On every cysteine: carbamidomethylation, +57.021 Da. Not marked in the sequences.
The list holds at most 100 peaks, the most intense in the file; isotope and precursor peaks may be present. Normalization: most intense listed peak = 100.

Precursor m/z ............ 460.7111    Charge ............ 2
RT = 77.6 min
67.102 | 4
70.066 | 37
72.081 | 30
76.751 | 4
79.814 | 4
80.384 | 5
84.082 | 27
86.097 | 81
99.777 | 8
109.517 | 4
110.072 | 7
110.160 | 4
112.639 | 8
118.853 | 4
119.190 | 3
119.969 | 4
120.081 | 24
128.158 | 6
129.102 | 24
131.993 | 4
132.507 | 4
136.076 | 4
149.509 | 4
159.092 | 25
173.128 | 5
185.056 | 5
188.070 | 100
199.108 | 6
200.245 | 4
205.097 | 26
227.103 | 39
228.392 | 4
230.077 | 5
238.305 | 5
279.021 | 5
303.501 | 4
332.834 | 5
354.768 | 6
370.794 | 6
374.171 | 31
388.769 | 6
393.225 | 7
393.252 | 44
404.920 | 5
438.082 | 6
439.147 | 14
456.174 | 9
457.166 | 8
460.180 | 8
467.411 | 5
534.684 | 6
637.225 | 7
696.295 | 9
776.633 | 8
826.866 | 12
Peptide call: DNPEFLW (confidence 0.90)
Modified residues: none
Formula: C44H57N9O13
Calculated mass: 919.4076 Da
Backbone bonds with an ion: 3 of 6
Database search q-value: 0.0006
Source protein: UPF0538 protein C2orf76 homolog (G4VH08)
Residues: 118-124
Organism: Schistosoma mansoni
Measured neutral mass: 919.408 Da
Residues whose order the peaks leave open: D1-N2, P3-E4, F5-L6
Labelled peaks: immonium P at 70.066, immonium L/I at 86.097, immonium F at 120.081, immonium W at 159.092, y1 at 205.097, b2 at 230.077, int(PEF) at 374.171, b4-NH3 at 439.147, b4 at 456.174

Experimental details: Origin (species): Schistosoma mansoni. Peptides were generated by digestion with trypsin.